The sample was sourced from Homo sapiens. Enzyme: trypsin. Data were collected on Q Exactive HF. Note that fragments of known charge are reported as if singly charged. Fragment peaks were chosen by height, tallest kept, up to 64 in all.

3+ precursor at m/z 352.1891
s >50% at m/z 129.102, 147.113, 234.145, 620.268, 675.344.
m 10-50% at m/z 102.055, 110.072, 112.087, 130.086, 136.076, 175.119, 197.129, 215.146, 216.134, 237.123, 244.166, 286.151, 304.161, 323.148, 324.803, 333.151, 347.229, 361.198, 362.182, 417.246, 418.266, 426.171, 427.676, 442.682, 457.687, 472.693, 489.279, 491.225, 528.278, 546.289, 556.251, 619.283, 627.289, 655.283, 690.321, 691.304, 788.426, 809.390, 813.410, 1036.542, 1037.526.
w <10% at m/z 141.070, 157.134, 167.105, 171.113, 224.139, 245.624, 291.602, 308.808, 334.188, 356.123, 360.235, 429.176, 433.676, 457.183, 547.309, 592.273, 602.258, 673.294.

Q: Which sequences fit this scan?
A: QIHEEALSK - secure

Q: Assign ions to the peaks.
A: {"102.055": "imm(E)", "110.072": "imm(H)", "129.102": "y1-H2O", "130.086": "y1-NH3", "147.113": "y1", "216.134": "y2-H2O", "224.139": "b2-H2O", "234.145": "y2", "245.624": "b4-H2O++", "347.229": "y3", "361.198": "b3-H2O", "362.182": "b3-NH3", "418.266": "y4", "491.225": "b4-NH3", "547.309": "y5", "619.283": "b5-H2O", "620.268": "b5-NH3", "690.321": "b6-H2O", "691.304": "b6-NH3", "813.410": "y7"}